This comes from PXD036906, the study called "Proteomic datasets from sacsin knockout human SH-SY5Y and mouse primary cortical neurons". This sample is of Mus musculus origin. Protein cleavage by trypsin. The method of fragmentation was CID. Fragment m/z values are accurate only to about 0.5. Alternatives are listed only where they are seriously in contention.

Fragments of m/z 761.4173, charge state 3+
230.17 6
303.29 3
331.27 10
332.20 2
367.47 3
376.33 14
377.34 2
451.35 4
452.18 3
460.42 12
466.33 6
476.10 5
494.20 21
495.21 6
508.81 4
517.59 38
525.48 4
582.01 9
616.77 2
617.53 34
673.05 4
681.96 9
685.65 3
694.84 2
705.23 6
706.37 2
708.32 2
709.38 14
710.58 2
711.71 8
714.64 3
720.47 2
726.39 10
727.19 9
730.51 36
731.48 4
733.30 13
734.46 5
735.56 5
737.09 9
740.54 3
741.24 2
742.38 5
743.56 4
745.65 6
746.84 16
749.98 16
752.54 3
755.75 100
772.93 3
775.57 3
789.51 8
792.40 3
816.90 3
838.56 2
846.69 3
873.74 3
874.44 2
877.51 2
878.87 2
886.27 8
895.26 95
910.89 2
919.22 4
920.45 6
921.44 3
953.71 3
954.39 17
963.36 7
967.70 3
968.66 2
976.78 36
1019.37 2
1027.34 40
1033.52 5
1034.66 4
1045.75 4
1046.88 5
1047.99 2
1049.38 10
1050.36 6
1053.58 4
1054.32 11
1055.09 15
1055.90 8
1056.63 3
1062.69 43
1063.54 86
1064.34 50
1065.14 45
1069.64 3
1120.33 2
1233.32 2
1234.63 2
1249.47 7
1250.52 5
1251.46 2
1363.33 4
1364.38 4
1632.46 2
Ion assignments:
y1 +K(+229.16)	376.33
y2 +K(+229.16)	733.30
y3^2 +W	460.42
y4 +N	1033.52
y4^2	517.59
y5^2 +E	582.01
y6^2 +A	617.53
y7^2 +E	681.96
y9^2 +SQ	789.51
y11^2 +PN	895.26
y12^2 +Y	976.78
b1 +(+229.16)-T	331.27
b2 +Y	494.20
b4 +PN	705.23
b5 +S	792.40
b6 +Q	920.45
b7 +E	1049.38
b9 +AE	1249.47
b12^2 +NWK(+229.16)	954.39
y8-18^2	737.09
a1	303.29
a2	466.33
y11-18^2 or y11-17^2	886.27
prec-18^3	755.75
y1 iso1	377.34
b2 iso1	495.21
b4 iso1	706.37
y2 iso1	734.46
b6 iso1	921.44
b7 iso1	1050.36
b9 iso1	1250.52
Peptide call: (+229.16)-TYPNSQEAENWK(+229.16)K(+229.16)
Confidence in the match: 99%
PTMs: a TMT 6/10/11-plex tag on the N-terminus, a TMT 6/10/11-plex tag on K12 and a TMT 6/10/11-plex tag on K13 | Intensity explained: 47% | Protein match: Microtubule-actin cross-linking factor 1, isoforms 1/2/3/4 (Macf1, Q9QXZ0) | Protein positions: 4499-4511 | Observed mass: 2281.230 Da